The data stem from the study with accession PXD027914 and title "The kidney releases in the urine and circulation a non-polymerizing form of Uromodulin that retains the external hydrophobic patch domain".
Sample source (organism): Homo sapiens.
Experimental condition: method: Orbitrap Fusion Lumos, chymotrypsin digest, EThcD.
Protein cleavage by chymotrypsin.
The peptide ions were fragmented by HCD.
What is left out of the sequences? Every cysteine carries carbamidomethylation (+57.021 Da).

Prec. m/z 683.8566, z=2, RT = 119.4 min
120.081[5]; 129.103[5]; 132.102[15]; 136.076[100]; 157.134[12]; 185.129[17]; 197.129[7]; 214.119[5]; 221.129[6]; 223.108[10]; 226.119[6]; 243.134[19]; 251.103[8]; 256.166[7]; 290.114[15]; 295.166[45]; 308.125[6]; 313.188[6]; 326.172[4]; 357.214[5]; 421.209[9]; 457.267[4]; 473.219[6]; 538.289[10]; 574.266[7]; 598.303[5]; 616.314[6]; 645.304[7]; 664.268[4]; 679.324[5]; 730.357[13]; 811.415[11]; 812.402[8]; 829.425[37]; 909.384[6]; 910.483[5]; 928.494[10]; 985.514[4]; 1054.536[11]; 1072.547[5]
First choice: ALATCVNVVGSYL
ID confidence: almost certain
Elemental formula: C60H99N15O19S
Precursor error: +1.8 ppm
Matched intensity: 82%
Backbone bonds with an ion: 10 of 12
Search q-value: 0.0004
Protein match: Uromodulin (UMOD, P07911)
Protein's organism: Homo sapiens
Neutral mass: 1365.699 Da
Order not fixed by the main ion series: A1-L2, C5-V6
What each peak is: 132.102 is y1, 136.076 is imm. Y, 157.134 is a2, 185.129 is b2, 214.119 is internal VN, 223.108 is internal SY-CO, 251.103 is internal SY, 256.166 is b3, 290.114 is internal GSY-H2O, 295.166 is y2, 308.125 is internal GSY, 313.188 is internal VNV, 357.214 is b4, 421.209 is y4-H2O, 473.219 is internal CVNV, 538.289 is y5, 598.303 is b6-H2O, 616.314 is b6, 730.357 is b7, 811.415 is b8-H2O, 812.402 is b8-NH3, 829.425 is b8, 910.483 is b9-H2O, 928.494 is b9, 985.514 is b10, 1054.536 is b11-H2O, 1072.547 is b11